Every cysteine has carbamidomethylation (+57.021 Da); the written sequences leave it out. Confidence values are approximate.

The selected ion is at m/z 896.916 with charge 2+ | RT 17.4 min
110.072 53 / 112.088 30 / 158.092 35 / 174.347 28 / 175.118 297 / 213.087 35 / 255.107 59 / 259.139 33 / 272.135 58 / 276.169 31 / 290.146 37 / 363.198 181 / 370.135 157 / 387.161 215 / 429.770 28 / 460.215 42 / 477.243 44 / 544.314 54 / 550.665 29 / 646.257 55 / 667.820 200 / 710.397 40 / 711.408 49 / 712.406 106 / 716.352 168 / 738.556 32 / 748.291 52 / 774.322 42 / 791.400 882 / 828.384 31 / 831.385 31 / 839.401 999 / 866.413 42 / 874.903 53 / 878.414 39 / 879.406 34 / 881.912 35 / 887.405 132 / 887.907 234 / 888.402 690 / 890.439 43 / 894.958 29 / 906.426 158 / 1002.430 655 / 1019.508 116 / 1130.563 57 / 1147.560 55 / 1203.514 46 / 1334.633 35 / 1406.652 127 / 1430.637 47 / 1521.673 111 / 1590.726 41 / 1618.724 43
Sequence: DRDMQQLDSNLNSTR
Probability: 0.99
Modified residues: none | Chemical formula: C69H117N25O29S | Calculated monoisotopic mass: 1791.8170 Da | Share of listed intensity explained: 81% | Protein match: Mitochondria-eating protein (SPATA18, Q8TC71) | Order not shown by the fragments: M4-Q5, S9-N10
Peak annotations:
m/z 112.088: immonium R-NH3
m/z 158.092: y1-NH3
m/z 175.118: y1
m/z 255.107: b2-NH3
m/z 259.139: y2-NH3
m/z 272.135: b2
m/z 276.169: y2
m/z 363.198: y3
m/z 370.135: b3-NH3
m/z 387.161: b3
m/z 460.215: y4-NH3
m/z 477.243: y4
m/z 646.257: b5
m/z 774.322: b6
m/z 791.400: y7
m/z 839.401: y14(2+)
m/z 887.405: b7
m/z 887.907: prec-H2O(2+)
m/z 888.402: prec-NH3(2+)
m/z 906.426: y8
m/z 1002.430: b8
m/z 1019.508: y9
m/z 1130.563: y10-NH3
m/z 1147.560: y10
m/z 1203.514: b10
m/z 1406.652: y12
m/z 1430.637: b12
m/z 1521.673: y13
m/z 1618.724: b14

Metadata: Sample origin: Homo sapiens. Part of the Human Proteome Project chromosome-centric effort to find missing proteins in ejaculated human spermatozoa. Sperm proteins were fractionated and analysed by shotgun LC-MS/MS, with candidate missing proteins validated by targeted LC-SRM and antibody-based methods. Sample details: material: ejaculated spermatozoa. Proteolysis: trypsin. Fragmentation method: HCD.